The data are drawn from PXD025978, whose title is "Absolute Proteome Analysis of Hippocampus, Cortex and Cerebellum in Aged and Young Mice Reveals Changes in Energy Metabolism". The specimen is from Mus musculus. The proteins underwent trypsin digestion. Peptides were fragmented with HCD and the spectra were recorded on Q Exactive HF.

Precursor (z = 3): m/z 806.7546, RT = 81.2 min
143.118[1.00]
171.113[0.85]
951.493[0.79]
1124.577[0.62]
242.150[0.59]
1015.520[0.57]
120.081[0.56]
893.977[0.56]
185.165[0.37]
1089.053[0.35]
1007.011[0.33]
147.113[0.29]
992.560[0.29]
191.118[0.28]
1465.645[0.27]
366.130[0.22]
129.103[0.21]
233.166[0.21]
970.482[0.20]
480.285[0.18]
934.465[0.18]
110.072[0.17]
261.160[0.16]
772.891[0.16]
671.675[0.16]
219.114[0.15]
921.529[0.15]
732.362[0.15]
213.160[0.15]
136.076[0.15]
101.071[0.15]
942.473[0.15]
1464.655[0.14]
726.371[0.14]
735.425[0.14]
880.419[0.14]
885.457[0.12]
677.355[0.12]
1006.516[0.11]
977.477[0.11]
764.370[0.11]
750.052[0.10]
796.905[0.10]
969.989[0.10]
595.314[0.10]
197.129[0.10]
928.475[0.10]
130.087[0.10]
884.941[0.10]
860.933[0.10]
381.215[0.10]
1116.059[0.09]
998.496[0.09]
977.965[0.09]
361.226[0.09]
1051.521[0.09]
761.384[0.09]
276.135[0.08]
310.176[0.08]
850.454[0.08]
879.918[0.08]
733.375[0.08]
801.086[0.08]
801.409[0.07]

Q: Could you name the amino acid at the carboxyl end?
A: K, lysine.

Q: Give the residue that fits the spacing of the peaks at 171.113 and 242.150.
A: Peak-to-peak difference 71.037; matches alanine (A), residue mass 71.037.

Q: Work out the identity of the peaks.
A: 101.07 -> Imm-Q | 110.07 -> Imm-H | 120.08 -> Imm-F | 129.10 -> y1-H2O | 130.09 -> y1-NH3 | 136.08 -> Imm-Y | 143.12 -> a2 | 147.11 -> y1 | 171.11 -> b2 | 191.12 -> internal AF-CO | 219.11 -> internal AF | 242.15 -> b3 | 276.14 -> internal FQ | 310.18 -> y2 | 381.22 -> y3 | 480.29 -> y4 | 595.31 -> y5 | 726.37 -> y18(3+) | 732.36 -> y6 | 750.05 -> y19(3+) | 801.09 -> parent-NH3(3+) | 850.45 -> y14(2+) | 885.46 -> y15-NH3(2+) | 893.98 -> y15(2+) | 942.47 -> y8-NH3 | 951.49 -> y16(2+) | 969.99 -> b17(2+) | 1006.52 -> y17-H2O(2+) | 1007.01 -> y17-NH3(2+) | 1015.52 -> y17(2+) | 1089.05 -> y18(2+) | 1116.06 -> y19-NH3(2+) | 1124.58 -> y19(2+)

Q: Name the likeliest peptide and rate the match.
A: AVAFQN[+0.9840]SQTRIIENLHDVAYK
Estimated probability: 0.99